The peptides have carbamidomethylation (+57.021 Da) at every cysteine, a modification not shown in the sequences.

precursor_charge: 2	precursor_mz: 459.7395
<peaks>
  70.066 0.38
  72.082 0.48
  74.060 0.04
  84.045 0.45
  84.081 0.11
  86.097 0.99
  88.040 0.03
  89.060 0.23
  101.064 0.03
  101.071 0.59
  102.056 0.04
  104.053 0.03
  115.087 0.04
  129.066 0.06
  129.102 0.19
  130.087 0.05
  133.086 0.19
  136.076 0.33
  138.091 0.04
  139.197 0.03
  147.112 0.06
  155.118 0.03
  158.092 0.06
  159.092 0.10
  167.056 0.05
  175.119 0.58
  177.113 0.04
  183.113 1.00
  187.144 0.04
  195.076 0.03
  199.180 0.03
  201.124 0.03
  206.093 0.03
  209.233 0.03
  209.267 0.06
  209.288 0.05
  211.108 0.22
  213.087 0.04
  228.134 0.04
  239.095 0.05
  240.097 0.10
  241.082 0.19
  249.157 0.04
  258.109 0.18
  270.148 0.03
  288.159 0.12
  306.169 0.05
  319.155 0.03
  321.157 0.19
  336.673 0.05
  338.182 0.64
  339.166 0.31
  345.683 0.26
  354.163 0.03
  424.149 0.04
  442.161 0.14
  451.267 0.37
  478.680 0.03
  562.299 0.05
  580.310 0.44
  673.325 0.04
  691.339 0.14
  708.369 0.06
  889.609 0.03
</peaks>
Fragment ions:
y(1): 175.12
y(2): 338.18
y(3): 451.27
y(4): 580.31
y(5): 708.37
b(2): 211.11
b(3): 339.17
y(1)-NH3: 158.09
y(4)-H2O: 562.30
y(5)-NH3: 691.34
y(5)-H2O(2+): 345.68
b(3)-H2O: 321.16
a(1): 84.05
a(2): 183.11
int VQ: 228.13
int QE-H2O: 240.10
int QE: 258.11
immonium V: 72.08
immonium L/I: 86.10
immonium Q: 101.07
immonium E: 102.06
immonium Y: 136.08
Sequence: (-17.03)-QVQELYR
Estimated probability: 98%
Elemental formula: C41H63N11O13
Precursor error: +4.1 ppm
Intensity explained: 72%
Bonds covered: 5 of 6
Source protein: Spectrin alpha, non-erythrocytic 1 (SPTAN1, A0ABI8AFI9)
Residues the ladder does not order: Q1-V2

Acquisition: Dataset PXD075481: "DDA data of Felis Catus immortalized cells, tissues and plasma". This sample is of Felis catus origin. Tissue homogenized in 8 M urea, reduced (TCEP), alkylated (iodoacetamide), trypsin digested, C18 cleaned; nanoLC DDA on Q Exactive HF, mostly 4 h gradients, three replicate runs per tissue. Conditions of this sample: material: brain tissue; health: healthy. Proteins were digested with trypsin. For these measurements the instrument was Q Exactive HF and fragmentation was done by HCD.